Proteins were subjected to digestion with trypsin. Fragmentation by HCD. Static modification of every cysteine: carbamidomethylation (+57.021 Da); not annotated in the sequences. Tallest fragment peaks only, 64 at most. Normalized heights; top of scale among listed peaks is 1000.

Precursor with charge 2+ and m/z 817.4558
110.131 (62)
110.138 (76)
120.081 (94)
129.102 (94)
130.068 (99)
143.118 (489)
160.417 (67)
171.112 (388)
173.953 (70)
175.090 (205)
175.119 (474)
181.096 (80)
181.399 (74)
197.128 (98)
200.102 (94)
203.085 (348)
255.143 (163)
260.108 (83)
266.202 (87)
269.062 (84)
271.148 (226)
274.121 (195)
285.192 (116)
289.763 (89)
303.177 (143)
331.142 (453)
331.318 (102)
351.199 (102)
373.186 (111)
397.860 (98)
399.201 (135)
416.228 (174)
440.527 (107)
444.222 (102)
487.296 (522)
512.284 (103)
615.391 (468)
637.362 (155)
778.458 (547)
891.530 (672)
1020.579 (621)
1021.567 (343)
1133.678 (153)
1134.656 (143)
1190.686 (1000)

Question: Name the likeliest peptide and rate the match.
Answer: MAAGIGLELYKAIQR - firm

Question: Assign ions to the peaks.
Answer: 175.119 [y1]; 303.177 [y2]; 487.296 [y4]; 615.391 [y5]; 778.458 [y6]; 891.530 [y7]; 1020.579 [y8]; 1190.686 [y10]; 203.085 [b2]; 274.121 [b3]; 331.142 [b4]; 444.222 [b5]; 175.090 [a2]; 416.228 [a5]; 143.118 [int(GI-CO)]; 171.112 [int(GI)]; 200.102 [int(AAG)]

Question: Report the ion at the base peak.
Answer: m/z 1190.686 represents y10, namely the last 10 residues (GLELYKAIQR), charge 1+.

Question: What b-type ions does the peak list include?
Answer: b2, b3, b4 and b5.

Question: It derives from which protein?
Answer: Retinoid-inducible serine carboxypeptidase (SCPEP1, Q9HB40), residues 172 to 186.